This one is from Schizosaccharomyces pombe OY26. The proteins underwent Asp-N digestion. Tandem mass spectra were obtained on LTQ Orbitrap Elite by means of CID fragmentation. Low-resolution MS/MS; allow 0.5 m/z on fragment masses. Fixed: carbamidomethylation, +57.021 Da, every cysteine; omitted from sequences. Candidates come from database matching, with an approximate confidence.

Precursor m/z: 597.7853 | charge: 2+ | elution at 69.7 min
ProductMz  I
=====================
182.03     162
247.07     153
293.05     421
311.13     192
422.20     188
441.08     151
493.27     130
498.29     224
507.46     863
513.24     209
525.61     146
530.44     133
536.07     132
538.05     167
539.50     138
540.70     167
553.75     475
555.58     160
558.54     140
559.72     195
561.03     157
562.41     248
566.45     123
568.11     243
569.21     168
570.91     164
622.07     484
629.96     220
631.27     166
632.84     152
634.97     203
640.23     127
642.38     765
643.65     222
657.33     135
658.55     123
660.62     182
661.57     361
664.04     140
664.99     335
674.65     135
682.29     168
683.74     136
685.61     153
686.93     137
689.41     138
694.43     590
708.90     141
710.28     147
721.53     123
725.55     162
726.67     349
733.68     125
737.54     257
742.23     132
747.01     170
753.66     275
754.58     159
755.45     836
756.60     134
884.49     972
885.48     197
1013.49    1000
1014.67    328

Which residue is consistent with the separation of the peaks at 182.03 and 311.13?
Subtraction gives 129.10, which matches the residue mass of glutamate (E) (129.04).

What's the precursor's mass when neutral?
1193.556 Da, found by subtracting 1.00728 from the m/z and multiplying the difference by 2.

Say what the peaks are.
b9 at 1013.49, b8 at 884.49, b9^2+ at 507.46, b7 at 755.45, b6 at 642.38, b9 isotope at 1014.67, b5 at 513.24, b8 isotope at 885.48, y2 at 311.13, y3-H2O at 422.20, y5 at 682.29, y1 at 182.03, b7 isotope at 756.60

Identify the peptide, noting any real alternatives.
DAARVELEEY
Match confidence: near certain, 99%

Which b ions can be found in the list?
b5, b6, b7, b8 and b9.

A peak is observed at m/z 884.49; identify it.
m/z 884.49, ion b8, the first 8 residues (DAARVELE), charge 1+.

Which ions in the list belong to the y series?
y1, y2 and y5.